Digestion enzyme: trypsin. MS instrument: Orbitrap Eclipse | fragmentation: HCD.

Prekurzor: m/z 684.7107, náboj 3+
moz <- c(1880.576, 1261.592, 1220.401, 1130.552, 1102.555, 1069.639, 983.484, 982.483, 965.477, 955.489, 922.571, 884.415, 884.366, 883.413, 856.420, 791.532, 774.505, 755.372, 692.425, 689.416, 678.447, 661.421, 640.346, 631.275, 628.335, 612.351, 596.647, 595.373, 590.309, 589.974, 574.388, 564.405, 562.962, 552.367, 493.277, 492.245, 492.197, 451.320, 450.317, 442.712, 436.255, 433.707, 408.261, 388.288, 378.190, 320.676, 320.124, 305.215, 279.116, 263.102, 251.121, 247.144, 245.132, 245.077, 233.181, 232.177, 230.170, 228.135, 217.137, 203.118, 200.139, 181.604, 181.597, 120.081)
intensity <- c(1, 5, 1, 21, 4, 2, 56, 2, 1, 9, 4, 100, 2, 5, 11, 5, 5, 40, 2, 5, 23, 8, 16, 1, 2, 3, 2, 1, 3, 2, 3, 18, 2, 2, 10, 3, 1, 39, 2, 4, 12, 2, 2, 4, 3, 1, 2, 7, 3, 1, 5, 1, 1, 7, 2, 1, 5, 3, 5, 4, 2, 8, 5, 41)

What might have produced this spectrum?
(+304.21)-MGFDEVFMINLK(+304.21)
How sure: 0.99

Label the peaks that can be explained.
[(120.081, "immonium F"), (200.139, "internal IN-CO"), (217.137, "internal MI-CO"), (228.135, "internal IN"), (245.077, "internal DE"), (245.132, "internal MI"), (247.144, "internal VF"), (251.121, "internal FM-CO"), (263.102, "internal FD"), (279.116, "internal FM"), (305.215, "cleaved tag"), (320.124, "internal GFD"), (408.261, "a(1)+"), (436.255, "b(1)+"), (451.320, "y(1)+"), (493.277, "b(2)+"), (564.405, "y(2)+"), (612.351, "a(3)+"), (640.346, "b(3)+"), (661.421, "y(3)-NH3+"), (678.447, "y(3)+"), (755.372, "b(4)+"), (774.505, "y(4)-NH3+"), (791.532, "y(4)+"), (856.420, "a(5)+"), (884.415, "b(5)+"), (922.571, "y(5)+"), (955.489, "a(6)+"), (965.477, "b(6)-H2O+"), (983.484, "b(6)+"), (1069.639, "y(6)+"), (1102.555, "a(7)+"), (1130.552, "b(7)+"), (1261.592, "b(8)+")]